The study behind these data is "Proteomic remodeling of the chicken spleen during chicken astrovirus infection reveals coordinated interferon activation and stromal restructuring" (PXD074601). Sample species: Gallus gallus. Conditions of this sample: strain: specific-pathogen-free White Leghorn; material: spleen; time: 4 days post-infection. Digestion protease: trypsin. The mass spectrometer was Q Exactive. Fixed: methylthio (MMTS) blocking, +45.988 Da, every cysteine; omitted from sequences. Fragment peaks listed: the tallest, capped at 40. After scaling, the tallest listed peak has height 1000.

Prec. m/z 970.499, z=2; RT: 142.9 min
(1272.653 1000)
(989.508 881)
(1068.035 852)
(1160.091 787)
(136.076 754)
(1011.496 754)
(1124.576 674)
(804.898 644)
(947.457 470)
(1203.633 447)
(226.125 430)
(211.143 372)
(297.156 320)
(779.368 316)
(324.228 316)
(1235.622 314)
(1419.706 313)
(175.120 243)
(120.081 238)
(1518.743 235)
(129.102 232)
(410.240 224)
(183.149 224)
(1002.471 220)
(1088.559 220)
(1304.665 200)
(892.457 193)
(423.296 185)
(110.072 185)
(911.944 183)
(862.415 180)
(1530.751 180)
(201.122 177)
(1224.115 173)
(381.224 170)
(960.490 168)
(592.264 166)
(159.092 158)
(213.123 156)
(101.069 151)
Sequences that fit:
  SIEDFIFVPLPDDAPHK, 90%
Formula: C91H134N20O27
Calculated monoisotopic mass: 1938.9727 Da
Explained intensity: 22%
Bonds covered: 8 of 16
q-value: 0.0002
Residues whose order the peaks leave open: S1-I2, E3-F5, P11-A14, P15-K17
Explained peaks: y9 (989.508) | y7 (779.368) | y11 (1235.622) | Imm-F (120.081) | y1-H2O (129.102) | y10 (1088.559) | y8 (892.457) | Imm-H (110.072) | b2 (201.122) | y3 (381.224) | b5 (592.264)